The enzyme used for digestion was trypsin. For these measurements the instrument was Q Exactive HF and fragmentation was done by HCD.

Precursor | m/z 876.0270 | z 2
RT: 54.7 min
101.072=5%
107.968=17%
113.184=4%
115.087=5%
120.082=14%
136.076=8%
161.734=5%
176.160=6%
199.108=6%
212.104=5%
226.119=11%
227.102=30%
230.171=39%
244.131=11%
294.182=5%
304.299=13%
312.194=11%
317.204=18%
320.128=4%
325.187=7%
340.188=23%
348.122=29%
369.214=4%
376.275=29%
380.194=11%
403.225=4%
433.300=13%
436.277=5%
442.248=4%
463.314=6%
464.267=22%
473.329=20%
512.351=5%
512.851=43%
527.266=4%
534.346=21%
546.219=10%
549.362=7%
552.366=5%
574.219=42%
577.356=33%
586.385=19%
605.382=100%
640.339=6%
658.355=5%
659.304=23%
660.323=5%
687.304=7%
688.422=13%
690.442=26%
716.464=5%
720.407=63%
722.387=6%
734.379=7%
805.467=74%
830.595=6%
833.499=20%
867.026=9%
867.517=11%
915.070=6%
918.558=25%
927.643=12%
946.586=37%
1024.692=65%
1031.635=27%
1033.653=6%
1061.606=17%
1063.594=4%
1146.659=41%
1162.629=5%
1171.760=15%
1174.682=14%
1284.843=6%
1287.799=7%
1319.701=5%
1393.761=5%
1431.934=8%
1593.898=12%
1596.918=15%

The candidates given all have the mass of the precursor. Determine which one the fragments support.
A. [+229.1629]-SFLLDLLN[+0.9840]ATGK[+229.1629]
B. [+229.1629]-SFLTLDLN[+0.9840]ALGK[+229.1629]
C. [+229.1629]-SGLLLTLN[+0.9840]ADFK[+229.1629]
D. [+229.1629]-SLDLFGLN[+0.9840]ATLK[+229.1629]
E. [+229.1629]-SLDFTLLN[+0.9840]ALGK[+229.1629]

Final answer: A, [+229.1629]-SFLLDLLN[+0.9840]ATGK[+229.1629].

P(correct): 0.99
Identified fragments:
m/z 605.382: y4
m/z 805.467: b5
m/z 720.407: y5
m/z 1146.659: b8
m/z 230.171: whole tag
m/z 946.586: y7
m/z 577.356: b3
m/z 376.275: y1
m/z 1031.635: b7
m/z 690.442: b4
m/z 918.558: b6
m/z 464.267: b2
m/z 534.346: y3
m/z 833.499: y6
m/z 317.204: b1
m/z 1061.606: y8
m/z 120.082: imm(F)
m/z 1174.682: y9
m/z 433.300: y2
m/z 867.517: precursor-NH3 2+
m/z 867.026: precursor-H2O 2+
m/z 549.362: a3
m/z 436.277: a2